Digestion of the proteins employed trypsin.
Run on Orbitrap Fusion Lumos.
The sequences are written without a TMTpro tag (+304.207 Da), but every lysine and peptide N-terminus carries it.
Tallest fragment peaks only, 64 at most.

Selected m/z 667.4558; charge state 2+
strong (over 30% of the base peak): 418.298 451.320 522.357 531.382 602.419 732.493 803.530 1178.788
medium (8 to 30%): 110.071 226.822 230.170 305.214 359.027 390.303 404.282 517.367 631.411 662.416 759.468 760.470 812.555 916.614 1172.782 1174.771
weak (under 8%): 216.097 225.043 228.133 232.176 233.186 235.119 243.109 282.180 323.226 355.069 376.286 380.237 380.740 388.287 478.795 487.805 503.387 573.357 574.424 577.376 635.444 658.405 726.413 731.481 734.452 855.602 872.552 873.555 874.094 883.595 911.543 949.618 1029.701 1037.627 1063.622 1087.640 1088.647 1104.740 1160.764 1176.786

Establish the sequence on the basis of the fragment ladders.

Converting the precursor at m/z 667.4558 (2+) to neutral mass gives 1332.897 Da.

y series from the C-terminal end, starting value H2O + H+ (19.018):
y1 451.320: +432.302 = K(+304.21)
y2 522.357: +71.037 = A
y3 635.444: +113.087 = L/I
y4 732.493: +97.049 = P
y5 803.530: +71.037 = A
y6 916.614: +113.084 = L/I
End of the y ladder to MH+: 417.29 = L/I with the terminal +304.21

Beginning at a proton (1.007), read the b ions from the N-terminus:
b1 418.298: +417.291 = L/I with the terminal +304.21
b2 531.382: +113.084 = L/I
b3 602.419: +71.037 = A
b5 812.555: +210.136 = a gap that may be L/I + P (this step gives no order)
b6 883.595: +71.040 = A
Interval from the last b ion to the full peptide (MH+ less H2O): 432.30 = K(+304.21)

The peptide comes out as LLAPLAK, calculated mass 1332.899 Da. The mass differences alone cannot distinguish L from I.

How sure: near certain
Peak assignments:
732.493,y(4)+
602.419,b(3)+
418.298,b(1)+
531.382,b(2)+
451.320,y(1)+
522.357,y(2)+
803.530,y(5)+
305.214,whole tag
390.303,a(1)+
916.614,y(6)+
812.555,b(5)+
883.595,b(6)+
635.444,y(3)+
574.424,a(3)+
503.387,a(2)+
282.180,internal-LAP
855.602,a(6)+
Looks chimeric with: VINQLTGGLAGM(ox)AK (3+, m/z 666.39): b(2)+ 517.367, b(3)+ 631.411, y(4)+ 726.413, b(4)+ 759.468, b(5)+ 872.552, b(8)+ 1087.640